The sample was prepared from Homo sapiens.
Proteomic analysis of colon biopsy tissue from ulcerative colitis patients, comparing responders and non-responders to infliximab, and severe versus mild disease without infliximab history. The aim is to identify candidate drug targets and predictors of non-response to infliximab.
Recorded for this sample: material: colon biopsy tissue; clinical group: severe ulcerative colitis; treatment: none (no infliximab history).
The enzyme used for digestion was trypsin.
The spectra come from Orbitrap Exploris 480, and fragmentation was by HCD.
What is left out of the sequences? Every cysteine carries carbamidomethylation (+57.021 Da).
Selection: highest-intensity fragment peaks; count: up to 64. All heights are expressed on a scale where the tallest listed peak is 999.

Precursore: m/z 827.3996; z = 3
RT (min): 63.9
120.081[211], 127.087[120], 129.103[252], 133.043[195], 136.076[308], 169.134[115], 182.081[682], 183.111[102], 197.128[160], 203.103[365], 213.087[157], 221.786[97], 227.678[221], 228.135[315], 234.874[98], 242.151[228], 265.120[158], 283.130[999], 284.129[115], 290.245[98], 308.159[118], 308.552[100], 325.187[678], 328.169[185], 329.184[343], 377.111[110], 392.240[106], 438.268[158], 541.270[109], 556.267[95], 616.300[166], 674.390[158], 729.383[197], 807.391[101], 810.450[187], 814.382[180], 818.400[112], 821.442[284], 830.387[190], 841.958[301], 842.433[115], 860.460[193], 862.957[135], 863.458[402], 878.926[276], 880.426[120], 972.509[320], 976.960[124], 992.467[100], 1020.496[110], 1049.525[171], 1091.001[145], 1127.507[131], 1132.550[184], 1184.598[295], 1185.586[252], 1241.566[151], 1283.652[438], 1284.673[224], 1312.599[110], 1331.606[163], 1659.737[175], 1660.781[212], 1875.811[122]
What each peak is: y1 at 182.081 | y2 at 283.130 | y7 at 821.442 | b3 at 228.135 | b4 at 329.184 | b7 at 616.300 | b8 at 729.383 | b10 at 972.509 | b12 at 1184.598 | b13 at 1283.652 | b16 at 1659.737 | b16^2+ at 830.387 | b19^2+ at 992.467 | y2-H2O at 265.120 | y9-NH3 at 1020.496 | b21-NH3^2+ at 1091.001 | PVQ internal at 325.187 | CTD internal at 377.111 | Imm-C(cam) at 133.043 | Imm-Y at 136.076
ID: GAVTSEALKDPDVCTDPVQLTTY
Estimated probability: 0.99
Runners-up: -
Mods: only the fixed ones
Molecular formula: C106H170N26O40S
Theoretical neutral mass: 2479.1788 Da
Share of listed intensity explained: 46%
Bond coverage: 11 of 22
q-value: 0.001
Protein's organism: Homo sapiens
Measured neutral mass: 2479.177 Da
Peptide ends: one end was not made by the enzyme
Residues the ladder does not order: G1-V3, S5-A7, K9-D10, P11-D12, C14-D16, P17-Q19, L20-T21